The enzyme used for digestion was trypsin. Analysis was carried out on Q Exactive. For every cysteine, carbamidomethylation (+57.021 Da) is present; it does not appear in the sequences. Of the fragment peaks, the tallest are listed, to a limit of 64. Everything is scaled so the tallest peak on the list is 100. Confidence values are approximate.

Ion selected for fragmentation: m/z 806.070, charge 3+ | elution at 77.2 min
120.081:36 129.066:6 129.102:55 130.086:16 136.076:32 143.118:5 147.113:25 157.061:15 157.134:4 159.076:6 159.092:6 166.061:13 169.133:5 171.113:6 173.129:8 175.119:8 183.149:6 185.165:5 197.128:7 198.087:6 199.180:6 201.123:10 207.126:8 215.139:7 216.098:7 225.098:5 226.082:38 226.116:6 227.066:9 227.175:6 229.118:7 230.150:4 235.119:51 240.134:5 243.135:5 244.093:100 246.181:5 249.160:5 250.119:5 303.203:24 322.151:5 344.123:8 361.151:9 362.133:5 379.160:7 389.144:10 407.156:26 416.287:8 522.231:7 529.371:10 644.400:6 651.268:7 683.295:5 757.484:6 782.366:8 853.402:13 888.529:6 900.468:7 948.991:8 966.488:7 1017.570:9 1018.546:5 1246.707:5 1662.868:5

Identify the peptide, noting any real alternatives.
[Acetyl]-SNYIPHSAEETKEMLDLIGVK
How sure: very likely, 90%

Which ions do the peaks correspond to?
y1-18: 129.10
y1-17: 130.09
Y immonium: 136.08
internal-IG-28: 143.12
y1: 147.11
internal-SA: 159.08
internal-IG: 171.11
internal-LI-28: 199.18
internal-LD-28: 201.12
internal-PH-28: 207.13
a2: 216.10
internal-HS: 225.10
b2-18: 226.08
b2-17: 227.07
internal-LI: 227.18
internal-LD: 229.12
internal-TK: 230.15
internal-PH: 235.12
b2: 244.09
y2: 246.18
y3: 303.20
internal-PHS: 322.15
a3: 379.16
b3-18: 389.14
b3: 407.16
y4: 416.29
internal-PHSAE: 522.23
y5: 529.37
y6: 644.40
y7: 757.48
y8: 888.53
y16^2: 900.47
y17^2: 948.99
y9: 1017.57
y11: 1246.71
y15: 1662.87